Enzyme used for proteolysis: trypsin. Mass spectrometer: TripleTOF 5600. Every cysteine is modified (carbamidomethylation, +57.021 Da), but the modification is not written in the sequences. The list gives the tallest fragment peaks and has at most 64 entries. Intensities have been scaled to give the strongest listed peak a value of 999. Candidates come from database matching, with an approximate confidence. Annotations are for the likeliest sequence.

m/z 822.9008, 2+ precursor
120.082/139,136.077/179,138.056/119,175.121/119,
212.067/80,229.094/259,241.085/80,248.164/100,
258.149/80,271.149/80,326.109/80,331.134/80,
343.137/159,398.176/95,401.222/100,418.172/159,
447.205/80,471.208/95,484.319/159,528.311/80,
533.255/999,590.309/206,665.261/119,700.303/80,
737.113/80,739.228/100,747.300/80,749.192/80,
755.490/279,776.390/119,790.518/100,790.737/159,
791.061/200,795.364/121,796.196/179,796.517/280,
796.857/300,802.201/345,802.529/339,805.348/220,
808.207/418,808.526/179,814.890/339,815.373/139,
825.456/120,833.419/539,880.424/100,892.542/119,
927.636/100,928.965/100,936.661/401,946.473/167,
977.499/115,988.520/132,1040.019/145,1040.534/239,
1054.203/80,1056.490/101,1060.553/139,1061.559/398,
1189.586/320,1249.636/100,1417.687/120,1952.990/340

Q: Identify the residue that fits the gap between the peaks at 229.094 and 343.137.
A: The observed gap, 114.043, agrees with the residue mass of asparagine (N), 114.043.

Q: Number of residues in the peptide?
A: 14 residues long.

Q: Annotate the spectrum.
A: 212.067 -> b2-NH3, 229.094 -> b2, 248.164 -> y2, 326.109 -> b3-NH3, 343.137 -> b3, 590.309 -> y5, 776.390 -> y6, 795.364 -> b7-NH3, 833.419 -> y7, 1060.553 -> y9, 1189.586 -> y10

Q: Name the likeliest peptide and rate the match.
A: NNNLENLGWNDLTK
Posterior probability: 0.99